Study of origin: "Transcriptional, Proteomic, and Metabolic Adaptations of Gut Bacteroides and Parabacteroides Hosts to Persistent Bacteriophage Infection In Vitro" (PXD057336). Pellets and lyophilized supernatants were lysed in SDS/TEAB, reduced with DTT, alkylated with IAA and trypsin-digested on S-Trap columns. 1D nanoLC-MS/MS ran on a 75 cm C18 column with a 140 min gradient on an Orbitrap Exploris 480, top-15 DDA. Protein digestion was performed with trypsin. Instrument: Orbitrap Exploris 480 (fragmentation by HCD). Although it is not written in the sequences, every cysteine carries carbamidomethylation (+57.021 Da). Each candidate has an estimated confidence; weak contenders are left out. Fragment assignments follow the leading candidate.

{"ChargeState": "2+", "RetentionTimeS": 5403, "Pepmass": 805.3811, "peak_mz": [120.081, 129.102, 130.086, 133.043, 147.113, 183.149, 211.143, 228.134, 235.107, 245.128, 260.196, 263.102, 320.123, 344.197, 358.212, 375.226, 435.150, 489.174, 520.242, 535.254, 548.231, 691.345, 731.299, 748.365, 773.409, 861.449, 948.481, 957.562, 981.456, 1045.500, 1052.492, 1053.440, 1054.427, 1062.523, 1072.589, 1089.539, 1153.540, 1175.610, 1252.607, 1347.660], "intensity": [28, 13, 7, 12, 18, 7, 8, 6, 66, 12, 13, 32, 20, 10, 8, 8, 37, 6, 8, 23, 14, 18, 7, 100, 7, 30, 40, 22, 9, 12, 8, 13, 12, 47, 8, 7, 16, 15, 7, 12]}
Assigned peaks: y1 = 147.11; y2 = 260.20; y3 = 375.23; y4 = 535.25; y6 = 691.35; y7 = 748.37; y8 = 861.45; y9 = 948.48; y10 = 1062.52; y11 = 1175.61; y13 = 1347.66; b2 = 263.10; b3 = 320.12; b4 = 435.15; b5 = 548.23; y1-H2O = 129.10; y1-NH3 = 130.09; y10-NH3 = 1045.50; b7-H2O = 731.30; a2 = 235.11; a5 = 520.24; LN internal = 228.13; F immonium = 120.08; C(cam) immonium = 133.04
Best hit: DFGDLNSIGGVCDLK, confident
Formula: C68H108N18O25S
Calculated mass: 1608.7454 Da
Share of listed intensity explained: 79%
Bond coverage: 12 of 14
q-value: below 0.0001
Measured neutral mass: 1608.748 Da